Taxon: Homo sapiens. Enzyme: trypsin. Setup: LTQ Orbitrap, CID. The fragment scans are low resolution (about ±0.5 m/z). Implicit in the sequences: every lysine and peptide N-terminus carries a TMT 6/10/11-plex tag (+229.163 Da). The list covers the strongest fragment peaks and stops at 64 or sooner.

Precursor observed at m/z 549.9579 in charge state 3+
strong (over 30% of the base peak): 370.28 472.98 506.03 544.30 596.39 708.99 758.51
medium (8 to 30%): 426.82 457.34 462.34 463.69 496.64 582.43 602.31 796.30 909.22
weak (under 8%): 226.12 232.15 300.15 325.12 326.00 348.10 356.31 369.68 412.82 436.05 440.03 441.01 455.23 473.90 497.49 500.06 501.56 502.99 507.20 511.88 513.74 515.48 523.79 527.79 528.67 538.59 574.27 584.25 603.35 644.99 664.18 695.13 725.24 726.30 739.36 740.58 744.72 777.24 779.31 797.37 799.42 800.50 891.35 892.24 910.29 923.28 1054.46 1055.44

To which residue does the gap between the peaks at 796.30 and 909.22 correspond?
The interval measures 112.92 and matches leucine or isoleucine (L/I), residue mass 113.08.

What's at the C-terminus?
Asparagine, written N.

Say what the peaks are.
y2 232.15
y4 457.34
y6 725.24
y7 796.30
y8 909.22
y9²⁺ 523.79
b3 602.31
b4 739.36
b4²⁺ 370.28
b5²⁺ 426.82
b6²⁺ 462.34
b7 1054.46
b7²⁺ 527.79
b8²⁺ 596.39
b9²⁺ 644.99
b10²⁺ 708.99
b10³⁺ 472.98
b11²⁺ 758.51
b11³⁺ 506.03
y7-NH3 779.31
prec-H2O³⁺ 544.30
b3 13C 603.35
y6 13C 726.30
y7 13C 797.37
y8 13C 910.29
b7 13C 1055.44

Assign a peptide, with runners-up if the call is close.
WSVHIAMHPQVN
Probability: 99%

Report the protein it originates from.
Fascin (FSCN1, Q16658), residues 132 to 143.

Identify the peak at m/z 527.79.
The signal at m/z 527.79 corresponds to b7²⁺, namely the first 7 residues (WSVHIAM), charge 2+.

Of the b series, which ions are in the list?
b3, b4, b5, b6, b7, b8, b9, b10 and b11.

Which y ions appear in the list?
y2, y4, y6, y7, y8 and y9.